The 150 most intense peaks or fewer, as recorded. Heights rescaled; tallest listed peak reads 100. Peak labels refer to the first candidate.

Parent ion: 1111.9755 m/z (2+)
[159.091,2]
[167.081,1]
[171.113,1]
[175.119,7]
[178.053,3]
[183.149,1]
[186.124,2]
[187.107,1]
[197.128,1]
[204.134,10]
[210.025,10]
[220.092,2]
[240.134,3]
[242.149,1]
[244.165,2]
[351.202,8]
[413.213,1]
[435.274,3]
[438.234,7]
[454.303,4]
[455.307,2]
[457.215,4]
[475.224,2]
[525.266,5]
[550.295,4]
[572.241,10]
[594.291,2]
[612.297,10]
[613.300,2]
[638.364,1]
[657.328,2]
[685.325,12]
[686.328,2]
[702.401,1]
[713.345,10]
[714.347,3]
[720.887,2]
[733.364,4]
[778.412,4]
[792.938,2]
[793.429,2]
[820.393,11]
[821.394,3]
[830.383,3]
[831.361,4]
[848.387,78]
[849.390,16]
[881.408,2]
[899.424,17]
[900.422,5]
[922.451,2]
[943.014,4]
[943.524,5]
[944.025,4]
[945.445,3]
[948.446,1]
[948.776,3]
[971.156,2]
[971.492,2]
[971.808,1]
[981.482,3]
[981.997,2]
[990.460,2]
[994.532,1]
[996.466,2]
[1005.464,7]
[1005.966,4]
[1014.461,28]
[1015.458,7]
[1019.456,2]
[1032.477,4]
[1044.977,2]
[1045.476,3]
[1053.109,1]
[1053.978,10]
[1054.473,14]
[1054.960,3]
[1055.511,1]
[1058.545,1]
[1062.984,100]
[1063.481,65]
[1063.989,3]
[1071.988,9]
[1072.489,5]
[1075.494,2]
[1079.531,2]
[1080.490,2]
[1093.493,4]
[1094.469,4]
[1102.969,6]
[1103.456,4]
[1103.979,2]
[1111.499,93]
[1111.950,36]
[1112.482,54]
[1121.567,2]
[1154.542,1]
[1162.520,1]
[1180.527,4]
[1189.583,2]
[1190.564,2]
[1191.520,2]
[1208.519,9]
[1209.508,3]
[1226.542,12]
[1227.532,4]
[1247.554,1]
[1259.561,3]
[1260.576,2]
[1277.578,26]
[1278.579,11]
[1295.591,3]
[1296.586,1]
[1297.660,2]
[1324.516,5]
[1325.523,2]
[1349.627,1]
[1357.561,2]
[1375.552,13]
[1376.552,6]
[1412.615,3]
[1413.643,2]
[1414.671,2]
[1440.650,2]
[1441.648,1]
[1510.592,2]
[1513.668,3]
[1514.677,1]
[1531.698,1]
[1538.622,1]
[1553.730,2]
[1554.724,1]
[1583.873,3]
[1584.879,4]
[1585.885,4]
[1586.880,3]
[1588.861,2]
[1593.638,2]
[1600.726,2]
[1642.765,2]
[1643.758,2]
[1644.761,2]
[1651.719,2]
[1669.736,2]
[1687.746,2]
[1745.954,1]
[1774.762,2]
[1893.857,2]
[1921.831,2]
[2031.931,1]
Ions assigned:
159.09  Imm-W
186.12  y2-H2O
187.11  y2-NH3
204.13  y2
351.20  y3
438.23  y4
457.22  b4
525.27  y5
572.24  b5
594.29  y6-H2O
612.30  y6
613.30  y6 13C
657.33  a6
685.33  b6
686.33  b6 13C
713.35  y7
714.35  y7 13C
820.39  a7
821.39  a7 13C
830.38  b7-H2O
831.36  b7-NH3
848.39  b7
849.39  b7 13C
881.41  y8-H2O
899.42  y8
900.42  y8 13C
945.45  b8
1005.46  y18-H3PO4++
1005.97  y18-H3PO4++ 13C
1062.98  p-H3PO4++
1063.48  p-H3PO4++ 13C
1063.99  p-H3PO4++ 13C2
1093.49  y10-H2O
1102.97  p-H2O++
1103.46  p-NH3++
1180.53  y11-H3PO4
1226.54  b11-H3PO4
1227.53  b11-H3PO4 13C
1277.58  y12-H3PO4
1278.58  y12-H3PO4 13C
1324.52  b11
1325.52  b11 13C
1375.55  y12
1376.55  y12 13C
1412.62  b12-H3PO4
1440.65  y13-H3PO4
1441.65  y13-H3PO4 13C
1510.59  b12
1513.67  b13-H3PO4
1514.68  b13-H3PO4 13C
1538.62  y13
1553.73  y14-H3PO4
1554.72  y14-H3PO4 13C
1593.64  b13-H2O
1687.75  b15-H3PO4
1774.76  b16-H3PO4
1921.83  b17-H3PO4
Suggested sequence: DANRDLYPS[+79.9663]PDWTSSSFGK
Match confidence: 99%
PTMs: phosphorylation on S9; Molecular formula: C94H136N25O36P; Theoretical neutral mass: 2221.9317 Da; Mass error: +2.1 ppm; Bonds covered: 12 of 18; From protein: U2 small nuclear ribonucleoprotein auxiliary factor 35 kDa subunit-related protein 2 (Zrsr2, Q62377); Location: 345-363; Protein's organism: Mus musculus

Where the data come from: Source organism: Mus musculus. Recorded for this sample: strain: E14TG2a embryonic stem cells; material: nuclear extract; genotype: control (no tagged E2F6); treatment: anti-HA immunoprecipitation. Run on Q Exactive Plus.